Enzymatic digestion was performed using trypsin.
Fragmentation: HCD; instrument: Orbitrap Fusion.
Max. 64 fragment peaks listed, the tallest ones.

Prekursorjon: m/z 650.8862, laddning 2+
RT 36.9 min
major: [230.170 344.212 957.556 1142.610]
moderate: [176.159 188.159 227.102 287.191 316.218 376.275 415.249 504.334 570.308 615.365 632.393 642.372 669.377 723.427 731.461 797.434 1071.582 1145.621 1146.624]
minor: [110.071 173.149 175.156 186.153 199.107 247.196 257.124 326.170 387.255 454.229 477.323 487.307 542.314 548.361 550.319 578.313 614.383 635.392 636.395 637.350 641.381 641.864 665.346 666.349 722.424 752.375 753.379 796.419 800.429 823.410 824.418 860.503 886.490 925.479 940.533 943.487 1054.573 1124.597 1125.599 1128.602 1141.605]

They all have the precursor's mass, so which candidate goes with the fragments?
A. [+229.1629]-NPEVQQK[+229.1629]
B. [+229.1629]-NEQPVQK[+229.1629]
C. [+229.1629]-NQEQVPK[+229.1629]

Answer: A

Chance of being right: 99%
Fragment assignments: 199.107 int(PE-28), 227.102 int(PE), 230.170 tag ion, 257.124 int(QQ), 316.218 a1, 326.170 int(PEV), 344.212 b1, 376.275 y1, 454.229 int(PEVQ), 487.307 y2-17, 504.334 y2, 542.314 a3, 570.308 b3, 614.383 y3-18, 615.365 y3-17, 632.393 y3, 641.381 a4, 642.372 precursor-17^2, 669.377 b4, 731.461 y4, 797.434 b5, 860.503 y5, 940.533 y6-17, 957.556 y6